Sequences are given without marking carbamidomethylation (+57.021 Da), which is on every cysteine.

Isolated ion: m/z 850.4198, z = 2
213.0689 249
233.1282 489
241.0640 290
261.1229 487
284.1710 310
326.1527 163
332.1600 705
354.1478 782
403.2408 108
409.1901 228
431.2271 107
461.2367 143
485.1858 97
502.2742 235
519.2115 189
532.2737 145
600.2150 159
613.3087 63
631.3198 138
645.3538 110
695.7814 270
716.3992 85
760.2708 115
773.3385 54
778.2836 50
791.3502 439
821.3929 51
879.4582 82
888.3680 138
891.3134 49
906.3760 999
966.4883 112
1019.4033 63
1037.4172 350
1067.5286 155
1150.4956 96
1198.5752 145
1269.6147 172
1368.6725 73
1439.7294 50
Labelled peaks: 461.2367 -> y4, 532.2737 -> y5, 645.3538 -> y6, 716.3992 -> y7, 879.4582 -> y8, 966.4883 -> y9, 1067.5286 -> y10, 1198.5752 -> y11, 1269.6147 -> y12, 1368.6725 -> y13, 1439.7294 -> y14, 261.1229 -> b2, 332.1600 -> b3, 431.2271 -> b4, 502.2742 -> b5, 821.3929 -> b8, 233.1282 -> a2
Proposed sequence: PYAVAMTSYALANAEK, probability 99%
PTMs: none; Monoisotopic mass: 1698.8287 Da; Error: -2.2 ppm; Share of listed intensity explained: 38%; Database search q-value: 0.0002; Observed mass: 1698.825 Da; Peptide ends: one end was not made by the enzyme

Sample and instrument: The analysed material came from Salmo salar. Sample details: material: blood plasma. Protein digestion was performed with trypsin. Instrument for these spectra: Q Exactive.